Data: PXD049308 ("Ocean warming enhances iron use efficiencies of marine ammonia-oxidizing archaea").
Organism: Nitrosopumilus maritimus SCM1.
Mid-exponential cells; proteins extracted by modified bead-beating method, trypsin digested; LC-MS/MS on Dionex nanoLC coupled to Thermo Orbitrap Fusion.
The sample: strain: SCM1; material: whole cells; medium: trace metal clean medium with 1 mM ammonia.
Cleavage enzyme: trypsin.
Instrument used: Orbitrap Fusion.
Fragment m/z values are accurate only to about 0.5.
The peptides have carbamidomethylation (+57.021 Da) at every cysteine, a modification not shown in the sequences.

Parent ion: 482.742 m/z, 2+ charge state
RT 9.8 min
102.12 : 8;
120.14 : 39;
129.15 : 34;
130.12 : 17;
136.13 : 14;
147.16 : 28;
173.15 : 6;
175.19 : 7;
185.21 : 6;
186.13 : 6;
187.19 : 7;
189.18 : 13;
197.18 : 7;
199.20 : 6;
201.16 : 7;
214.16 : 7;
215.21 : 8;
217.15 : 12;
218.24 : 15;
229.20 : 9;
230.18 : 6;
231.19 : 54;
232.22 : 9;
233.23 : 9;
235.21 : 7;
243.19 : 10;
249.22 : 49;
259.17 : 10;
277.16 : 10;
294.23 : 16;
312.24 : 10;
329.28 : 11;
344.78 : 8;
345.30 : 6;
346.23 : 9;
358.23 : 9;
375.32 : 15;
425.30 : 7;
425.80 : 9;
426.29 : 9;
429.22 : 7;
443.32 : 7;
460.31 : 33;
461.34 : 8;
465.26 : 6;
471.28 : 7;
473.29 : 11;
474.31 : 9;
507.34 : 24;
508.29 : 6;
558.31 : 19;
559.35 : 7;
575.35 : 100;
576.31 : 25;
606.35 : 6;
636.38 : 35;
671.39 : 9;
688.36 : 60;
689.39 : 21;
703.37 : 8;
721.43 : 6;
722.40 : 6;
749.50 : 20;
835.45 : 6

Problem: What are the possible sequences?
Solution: EFLDNQAK
Confidence in the match: 0.99
Could also be: -

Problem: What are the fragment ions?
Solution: a1 = 102.12 | imm. F = 120.14 | y1-18 = 129.15 | y1 = 147.16 | y2-17 = 201.16 | y2 = 218.24 | a2 = 249.22 | b2-18 = 259.17 | b2 = 277.16 | y3-17 = 329.28 | y6^2 = 344.78 | y3 = 346.23 | y4-17 = 443.32 | y4 = 460.31 | y4 isotope = 461.34 | y5-17 = 558.31 | y5-17 isotope = 559.35 | y5 = 575.35 | y5 isotope = 576.31 | y6-17 = 671.39 | y6 = 688.36 | y6 isotope = 689.39 | y7 = 835.45

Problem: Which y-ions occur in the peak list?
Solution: y1, y2, y3, y4, y5, y6 and y7.

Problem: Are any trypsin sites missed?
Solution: The peptide contains none.